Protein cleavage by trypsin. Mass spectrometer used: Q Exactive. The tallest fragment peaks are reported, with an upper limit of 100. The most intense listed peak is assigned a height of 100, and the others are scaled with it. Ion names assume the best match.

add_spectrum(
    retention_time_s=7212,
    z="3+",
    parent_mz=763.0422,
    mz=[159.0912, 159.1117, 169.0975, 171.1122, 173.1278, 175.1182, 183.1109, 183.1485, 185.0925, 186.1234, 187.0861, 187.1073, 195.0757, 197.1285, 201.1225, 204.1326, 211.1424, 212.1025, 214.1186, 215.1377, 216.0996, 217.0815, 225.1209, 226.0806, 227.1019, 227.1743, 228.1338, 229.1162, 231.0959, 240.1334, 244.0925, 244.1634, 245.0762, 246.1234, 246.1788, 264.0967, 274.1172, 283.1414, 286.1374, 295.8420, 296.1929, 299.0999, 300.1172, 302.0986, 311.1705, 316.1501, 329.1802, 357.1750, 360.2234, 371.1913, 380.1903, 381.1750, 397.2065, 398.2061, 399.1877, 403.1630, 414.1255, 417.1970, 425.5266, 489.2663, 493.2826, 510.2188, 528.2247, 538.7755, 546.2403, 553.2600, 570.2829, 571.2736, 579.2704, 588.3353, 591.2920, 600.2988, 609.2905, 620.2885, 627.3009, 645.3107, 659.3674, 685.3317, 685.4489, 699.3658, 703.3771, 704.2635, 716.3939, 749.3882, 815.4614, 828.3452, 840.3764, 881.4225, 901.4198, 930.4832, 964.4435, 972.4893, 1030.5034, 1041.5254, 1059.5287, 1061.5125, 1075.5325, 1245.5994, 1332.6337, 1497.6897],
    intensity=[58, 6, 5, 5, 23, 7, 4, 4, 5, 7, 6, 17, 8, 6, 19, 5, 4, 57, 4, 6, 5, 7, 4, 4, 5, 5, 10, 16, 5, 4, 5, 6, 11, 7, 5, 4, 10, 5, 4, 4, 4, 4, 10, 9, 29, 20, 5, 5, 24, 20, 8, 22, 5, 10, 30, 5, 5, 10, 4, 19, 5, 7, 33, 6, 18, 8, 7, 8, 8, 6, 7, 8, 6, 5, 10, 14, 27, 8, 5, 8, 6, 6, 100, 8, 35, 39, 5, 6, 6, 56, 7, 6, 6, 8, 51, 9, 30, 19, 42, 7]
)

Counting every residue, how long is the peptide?
Residue count: 21.

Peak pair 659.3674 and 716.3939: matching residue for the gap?
Here the gap is 57.0265, a match for glycine (G) with its residue mass of 57.0215.

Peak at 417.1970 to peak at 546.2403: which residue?
The residue mass of glutamate (E) is 129.0426, which matches the gap of 129.0433.

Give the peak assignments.
- 246.18: y2
- 360.22: y3
- 489.27: y4
- 659.37: y6
- 716.39: y7
- 815.46: y8
- 930.48: y9
- 1059.53: y10
- 1245.60: y11
- 1332.63: y12
- 231.10: b2
- 417.20: b4
- 546.24: b5
- 645.31: b6
- 699.37: y7-NH3
- 1041.53: y10-H2O
- 300.12: b3-H2O
- 399.19: b4-H2O
- 528.22: b5-H2O
- 627.30: b6-H2O
- 159.11: internal-SV-CO
- 169.10: internal-SV-H2O
- 171.11: internal-GL
- 186.12: internal-NV-CO
- 187.11: internal-SV
- 197.13: internal-VP
- 201.12: internal-VE-CO
- 212.10: internal-PN
- 214.12: internal-NV
- 216.10: internal-EN-CO
- 217.08: internal-ED-CO
- 226.08: internal-EN-H2O
- 228.13: internal-GGL
- 229.12: internal-VE
- 244.09: internal-EN
- 245.08: internal-ED
- 246.12: internal-SW-CO
- 274.12: internal-SW
- 311.17: internal-VPN
- 316.15: internal-SVE
- 357.18: internal-LEN
- 403.16: internal-SWE
- 159.09: Imm-W

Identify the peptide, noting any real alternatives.
ETSVEVPNVSWEDVGGLENVK - high

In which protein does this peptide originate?
VCP (MEDL_2453, A0A8S3PVZ6), residues 357 to 377.

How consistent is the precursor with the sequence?
The m/z should be 763.0411 in theory, so the error is +1.4 ppm.

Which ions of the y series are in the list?
y2, y3, y4, y6, y7, y8, y9, y10, y11 and y12.

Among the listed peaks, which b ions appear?
b2, b4, b5 and b6.